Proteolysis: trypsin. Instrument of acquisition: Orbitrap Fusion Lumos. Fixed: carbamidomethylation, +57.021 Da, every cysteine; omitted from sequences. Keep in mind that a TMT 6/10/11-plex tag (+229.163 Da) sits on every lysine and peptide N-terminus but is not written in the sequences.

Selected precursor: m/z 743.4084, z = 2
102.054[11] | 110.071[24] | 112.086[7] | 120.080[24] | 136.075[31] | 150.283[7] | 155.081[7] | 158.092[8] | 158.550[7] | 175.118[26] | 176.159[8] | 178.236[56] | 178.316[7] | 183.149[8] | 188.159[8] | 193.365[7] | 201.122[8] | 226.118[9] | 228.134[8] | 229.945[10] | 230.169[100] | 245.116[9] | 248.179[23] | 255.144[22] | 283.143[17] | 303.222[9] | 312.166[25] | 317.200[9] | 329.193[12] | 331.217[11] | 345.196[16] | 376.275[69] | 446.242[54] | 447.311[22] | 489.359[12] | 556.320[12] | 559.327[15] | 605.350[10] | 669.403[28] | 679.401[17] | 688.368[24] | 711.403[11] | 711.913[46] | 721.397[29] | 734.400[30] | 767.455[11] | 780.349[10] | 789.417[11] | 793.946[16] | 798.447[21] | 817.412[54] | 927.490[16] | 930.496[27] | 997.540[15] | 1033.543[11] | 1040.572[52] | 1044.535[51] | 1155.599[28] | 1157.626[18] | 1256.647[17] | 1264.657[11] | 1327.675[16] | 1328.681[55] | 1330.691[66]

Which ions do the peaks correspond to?
175.118 [y1] | 329.193 [y3] | 556.320 [y5] | 669.403 [y6] | 798.447 [y7] | 927.490 [y8] | 1040.572 [y9] | 1155.599 [y10] | 331.217 [b1] | 446.242 [b2] | 559.327 [b3] | 688.368 [b4] | 817.412 [b5] | 930.496 [b6] | 1044.535 [b7] | 1157.626 [b8] | 158.092 [y1-NH3] | 255.144 [y2-NH3] | 312.166 [y3-NH3] | 303.222 [a1] | 789.417 [a5] | 734.400 [precursor-H2O^2] | 102.054 [immonium E] | 112.086 [immonium R-NH3] | 230.169 [whole tag]

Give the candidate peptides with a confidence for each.
TDLEELNLGPR
Certainty: 0.99

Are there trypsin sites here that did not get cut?
Missed cleavages: none.

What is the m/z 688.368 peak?
Assignment for m/z 688.368: b4, i.e. the first 4 residues (TDLE), charge 1+.

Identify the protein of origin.
AH domain-containing protein (ARFIP1, A0ABI7ZCG1), residues 382 to 392.

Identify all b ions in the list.
b1, b2, b3, b4, b5, b6, b7 and b8.